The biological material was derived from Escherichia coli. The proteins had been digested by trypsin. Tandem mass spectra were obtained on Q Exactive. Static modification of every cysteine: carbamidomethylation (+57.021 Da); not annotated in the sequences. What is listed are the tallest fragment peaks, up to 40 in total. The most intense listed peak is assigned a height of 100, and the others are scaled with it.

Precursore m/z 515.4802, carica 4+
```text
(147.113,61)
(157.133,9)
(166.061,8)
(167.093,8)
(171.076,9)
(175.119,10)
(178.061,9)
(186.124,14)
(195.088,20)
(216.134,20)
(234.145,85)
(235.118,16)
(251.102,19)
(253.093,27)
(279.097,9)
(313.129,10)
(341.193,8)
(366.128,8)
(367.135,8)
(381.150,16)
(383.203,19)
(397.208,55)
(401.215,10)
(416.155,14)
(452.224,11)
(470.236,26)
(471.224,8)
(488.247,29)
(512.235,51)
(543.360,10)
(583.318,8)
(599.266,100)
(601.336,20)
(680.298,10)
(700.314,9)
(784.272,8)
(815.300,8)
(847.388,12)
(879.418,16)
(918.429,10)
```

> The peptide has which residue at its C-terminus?
Lysine [K].

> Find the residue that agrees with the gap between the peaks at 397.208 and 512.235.
The two peaks differ by 115.027; this matches aspartate (D), residue mass 115.027.

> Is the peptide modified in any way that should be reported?
No, there is none to report.

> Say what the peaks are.
147.113	y1 +K
234.145	y2 +S
397.208	y3 +Y
512.235	y4 +D
599.266	y5 +S
700.314	y6 +T
186.124	b2 +KG
401.215	b4 +NT
488.247	b5 +S
601.336	b6 +L
879.418	b8 +YD
680.298	b12^2+
216.134	y2-H2O
383.203	b4-H2O
470.236	b5-H2O
471.224	b5-NH3
583.318	b6-H2O
251.102	int. YS
253.093	int. DH
279.097	int. YD
366.128	int. SDY
367.135	int. DHN
416.155	int. YDH

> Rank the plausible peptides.
KGNTSLYDHNDNTSDYSK
How sure: confident

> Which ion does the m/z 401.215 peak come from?
The ion observed at m/z 401.215 is b4. It represents the first 4 residues (KGNT), charge 1+.